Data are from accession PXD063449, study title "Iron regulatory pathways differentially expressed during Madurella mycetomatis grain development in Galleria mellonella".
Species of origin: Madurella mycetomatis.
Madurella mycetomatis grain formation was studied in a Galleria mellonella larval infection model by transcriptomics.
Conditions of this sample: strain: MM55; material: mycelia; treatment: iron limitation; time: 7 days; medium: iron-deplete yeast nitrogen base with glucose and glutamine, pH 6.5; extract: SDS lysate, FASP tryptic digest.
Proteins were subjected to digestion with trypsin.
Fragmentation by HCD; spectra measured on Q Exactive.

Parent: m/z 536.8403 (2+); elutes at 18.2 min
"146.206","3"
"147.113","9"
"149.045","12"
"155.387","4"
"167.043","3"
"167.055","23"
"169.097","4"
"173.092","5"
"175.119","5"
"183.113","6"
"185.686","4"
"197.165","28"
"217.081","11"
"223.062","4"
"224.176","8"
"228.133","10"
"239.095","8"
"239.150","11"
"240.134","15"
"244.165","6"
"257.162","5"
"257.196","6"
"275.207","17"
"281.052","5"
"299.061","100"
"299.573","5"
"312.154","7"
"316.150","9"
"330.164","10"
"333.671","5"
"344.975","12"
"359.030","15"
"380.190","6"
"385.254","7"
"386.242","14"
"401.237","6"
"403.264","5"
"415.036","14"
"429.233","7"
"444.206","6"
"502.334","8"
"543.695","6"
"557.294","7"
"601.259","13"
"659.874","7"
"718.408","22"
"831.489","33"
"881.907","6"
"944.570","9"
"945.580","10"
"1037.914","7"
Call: KILSEVQKK
Chance of being right: 0.99
Modifications: none; Chemical formula: C48H89N13O14; Precursor mass error: +0.8 ppm; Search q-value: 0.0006; From protein: Curved DNA-binding protein (MMYC01_202452, A0A175WAI3); Residues: 285-293; Species: Madurella mycetomatis; Precursor neutral mass: 1071.666 Da; Order taken from the database: S4-E5
Explained peaks:
147.11 y1
275.21 y2
403.26 y3
502.33 y4
718.41 y6
831.49 y7
944.57 y8
257.20 y2-H2O
385.25 y3-H2O
386.24 y3-NH3
224.18 b2-H2O
312.15 int LSE-H2O
316.15 int SEV
330.16 int LSE
429.23 int LSEV
444.21 int SEVQ
945.58 y8 isotope